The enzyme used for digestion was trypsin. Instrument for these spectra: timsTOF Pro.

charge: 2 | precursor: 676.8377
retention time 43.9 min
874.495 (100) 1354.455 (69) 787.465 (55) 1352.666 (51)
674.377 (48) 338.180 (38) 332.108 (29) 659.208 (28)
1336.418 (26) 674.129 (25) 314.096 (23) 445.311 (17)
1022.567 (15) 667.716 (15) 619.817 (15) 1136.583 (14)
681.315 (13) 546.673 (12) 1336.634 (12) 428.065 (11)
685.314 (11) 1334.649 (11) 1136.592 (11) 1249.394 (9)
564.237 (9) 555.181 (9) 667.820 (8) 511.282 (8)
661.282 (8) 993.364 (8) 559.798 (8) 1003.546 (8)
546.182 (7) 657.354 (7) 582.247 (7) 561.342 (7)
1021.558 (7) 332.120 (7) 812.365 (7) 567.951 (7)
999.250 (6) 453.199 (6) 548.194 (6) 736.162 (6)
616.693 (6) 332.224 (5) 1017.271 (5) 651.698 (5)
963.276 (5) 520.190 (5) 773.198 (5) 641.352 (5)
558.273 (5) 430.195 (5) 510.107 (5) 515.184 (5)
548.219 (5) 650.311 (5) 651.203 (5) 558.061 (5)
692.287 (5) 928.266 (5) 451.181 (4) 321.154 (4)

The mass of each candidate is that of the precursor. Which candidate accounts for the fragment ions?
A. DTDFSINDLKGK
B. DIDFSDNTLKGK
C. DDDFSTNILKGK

Option A: DTDFSINDLKGK.

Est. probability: 99%
Peaks accounted for:
b3-H2O	314.096
b3	332.108
y3	332.224
y4	445.311
internal TDFS	451.181
y9^2+	511.282
b5-H2O	548.194
y10-H2O^2+	559.798
y6-NH3	657.354
b6-H2O	661.282
p-H2O^2+	667.820
y6	674.377
y7	787.465
y8	874.495
y9-H2O	1003.546
y9	1021.558
y10	1136.592
p	1352.666